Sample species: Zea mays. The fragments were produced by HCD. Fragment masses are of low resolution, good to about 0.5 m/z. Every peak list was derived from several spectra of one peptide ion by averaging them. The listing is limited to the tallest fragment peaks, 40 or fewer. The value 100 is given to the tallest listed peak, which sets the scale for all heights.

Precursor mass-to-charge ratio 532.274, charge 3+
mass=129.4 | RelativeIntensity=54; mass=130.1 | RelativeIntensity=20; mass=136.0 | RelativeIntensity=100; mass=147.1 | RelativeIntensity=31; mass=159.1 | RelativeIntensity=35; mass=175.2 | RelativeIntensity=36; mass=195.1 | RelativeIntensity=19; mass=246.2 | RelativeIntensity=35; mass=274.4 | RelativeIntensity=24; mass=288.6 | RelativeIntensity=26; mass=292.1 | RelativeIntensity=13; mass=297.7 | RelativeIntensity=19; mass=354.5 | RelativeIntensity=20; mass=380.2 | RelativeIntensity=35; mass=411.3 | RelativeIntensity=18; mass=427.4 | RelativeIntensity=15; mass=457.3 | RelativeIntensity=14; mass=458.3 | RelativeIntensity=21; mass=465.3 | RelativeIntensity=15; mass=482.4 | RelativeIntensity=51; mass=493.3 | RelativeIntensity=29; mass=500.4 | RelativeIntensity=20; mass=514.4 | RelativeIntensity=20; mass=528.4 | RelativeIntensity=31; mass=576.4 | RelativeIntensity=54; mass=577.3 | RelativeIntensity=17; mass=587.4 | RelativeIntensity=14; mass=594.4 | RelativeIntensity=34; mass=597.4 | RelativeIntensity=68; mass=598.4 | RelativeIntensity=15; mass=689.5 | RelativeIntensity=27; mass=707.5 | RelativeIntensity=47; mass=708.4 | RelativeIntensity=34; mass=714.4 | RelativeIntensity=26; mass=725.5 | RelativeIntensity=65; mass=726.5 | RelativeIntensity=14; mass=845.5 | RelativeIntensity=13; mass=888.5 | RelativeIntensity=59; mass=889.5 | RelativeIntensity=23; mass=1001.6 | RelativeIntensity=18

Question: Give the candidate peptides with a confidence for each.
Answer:
#1 HGGQLTLYQDAHVR	0.99

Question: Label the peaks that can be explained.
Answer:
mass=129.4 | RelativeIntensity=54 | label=?; mass=130.1 | RelativeIntensity=20 | label=?; mass=136.0 | RelativeIntensity=100 | label=Y immonium; mass=147.1 | RelativeIntensity=31 | label=?; mass=159.1 | RelativeIntensity=35 | label=?; mass=175.2 | RelativeIntensity=36 | label=y1; mass=195.1 | RelativeIntensity=19 | label=b2; mass=246.2 | RelativeIntensity=35 | label=?; mass=274.4 | RelativeIntensity=24 | label=y2; mass=288.6 | RelativeIntensity=26 | label=?; mass=292.1 | RelativeIntensity=13 | label=?; mass=297.7 | RelativeIntensity=19 | label=b6²⁺; mass=354.5 | RelativeIntensity=20 | label=b7²⁺; mass=380.2 | RelativeIntensity=35 | label=b4; mass=411.3 | RelativeIntensity=18 | label=y3; mass=427.4 | RelativeIntensity=15 | label=?; mass=457.3 | RelativeIntensity=14 | label=?; mass=458.3 | RelativeIntensity=21 | label=?; mass=465.3 | RelativeIntensity=15 | label=y4-NH3 or a5; mass=482.4 | RelativeIntensity=51 | label=y4; mass=493.3 | RelativeIntensity=29 | label=b5; mass=500.4 | RelativeIntensity=20 | label=?; mass=514.4 | RelativeIntensity=20 | label=?; mass=528.4 | RelativeIntensity=31 | label=?; mass=576.4 | RelativeIntensity=54 | label=b6-H2O; mass=577.3 | RelativeIntensity=17 | label=b6-H2O M+1; mass=587.4 | RelativeIntensity=14 | label=?; mass=594.4 | RelativeIntensity=34 | label=b6; mass=597.4 | RelativeIntensity=68 | label=y5; mass=598.4 | RelativeIntensity=15 | label=y5 M+1; mass=689.5 | RelativeIntensity=27 | label=b7-H2O; mass=707.5 | RelativeIntensity=47 | label=b7; mass=708.4 | RelativeIntensity=34 | label=?; mass=714.4 | RelativeIntensity=26 | label=?; mass=725.5 | RelativeIntensity=65 | label=y6; mass=726.5 | RelativeIntensity=14 | label=y6 M+1; mass=845.5 | RelativeIntensity=13 | label=?; mass=888.5 | RelativeIntensity=59 | label=y7; mass=889.5 | RelativeIntensity=23 | label=y7 M+1; mass=1001.6 | RelativeIntensity=18 | label=y8